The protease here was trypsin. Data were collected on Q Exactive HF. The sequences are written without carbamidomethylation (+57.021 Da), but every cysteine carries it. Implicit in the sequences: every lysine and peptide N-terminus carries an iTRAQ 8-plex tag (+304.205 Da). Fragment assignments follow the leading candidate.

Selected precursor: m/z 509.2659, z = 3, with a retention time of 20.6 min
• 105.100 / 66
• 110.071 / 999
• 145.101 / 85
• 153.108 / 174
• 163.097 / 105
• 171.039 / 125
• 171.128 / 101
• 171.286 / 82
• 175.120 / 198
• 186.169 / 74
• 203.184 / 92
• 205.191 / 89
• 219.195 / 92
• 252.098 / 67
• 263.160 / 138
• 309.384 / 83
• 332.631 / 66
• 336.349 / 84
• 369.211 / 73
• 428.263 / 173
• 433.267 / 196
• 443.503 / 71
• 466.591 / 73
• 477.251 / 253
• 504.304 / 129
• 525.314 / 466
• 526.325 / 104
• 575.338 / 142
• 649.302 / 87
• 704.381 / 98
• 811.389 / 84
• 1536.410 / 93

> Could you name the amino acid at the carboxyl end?
The residue is arginine (R).

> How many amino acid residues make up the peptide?
It has 11 residues.

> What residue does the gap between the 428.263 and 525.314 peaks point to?
The gap amounts to 97.051; the matching residue is proline (P) at residue mass 97.053.

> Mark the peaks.
mz,ion
175.12,y_1
428.26,y_4
525.31,y_5
263.16,y_5(2+)
433.27,b_1
504.30,b_2
575.34,b_3
704.38,b_4
110.07,immonium H

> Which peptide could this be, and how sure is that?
{"QAAECHPPVGR": "99%"}

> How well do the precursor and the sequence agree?
Against the calculated m/z of 509.2664, the error is -1.0 ppm.

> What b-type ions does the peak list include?
b1, b2, b3 and b4.

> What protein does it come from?
Cohesin subunit SA (STAG2, A0A452G2U5), residues 531 to 541.